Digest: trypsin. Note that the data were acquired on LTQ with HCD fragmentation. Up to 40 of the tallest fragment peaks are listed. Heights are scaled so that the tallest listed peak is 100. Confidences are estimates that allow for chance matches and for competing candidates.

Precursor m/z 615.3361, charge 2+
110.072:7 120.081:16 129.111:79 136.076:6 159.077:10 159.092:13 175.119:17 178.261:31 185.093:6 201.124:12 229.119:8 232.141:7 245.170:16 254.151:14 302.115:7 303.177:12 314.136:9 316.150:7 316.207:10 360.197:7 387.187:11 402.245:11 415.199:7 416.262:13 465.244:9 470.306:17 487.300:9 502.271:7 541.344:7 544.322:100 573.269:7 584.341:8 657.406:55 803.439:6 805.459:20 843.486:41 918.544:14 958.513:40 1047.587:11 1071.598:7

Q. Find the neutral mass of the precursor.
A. Neutral mass: 1228.658 Da; formula: (m/z − 1.00728) × 2.

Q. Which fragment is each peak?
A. 159.077 = b2; 159.092 = Imm-W; 175.119 = y1; 201.124 = int(SL); 229.119 = int(LD); 232.141 = y2; 254.151 = b3-H2O; 302.115 = int(DW); 303.177 = y3; 316.150 = int(SLD); 387.187 = b4; 415.199 = int(LDW); 416.262 = y4; 487.300 = y5; 544.322 = y6; 573.269 = b5; 657.406 = y7; 843.486 = y8; 958.513 = y9; 1071.598 = y10

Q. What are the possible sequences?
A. ASLDWLGALAGR
Confidence in the match: 0.99
Other contenders: none

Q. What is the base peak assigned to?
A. The signal at m/z 544.322 corresponds to y6, namely the last 6 residues (GALAGR), charge 1+.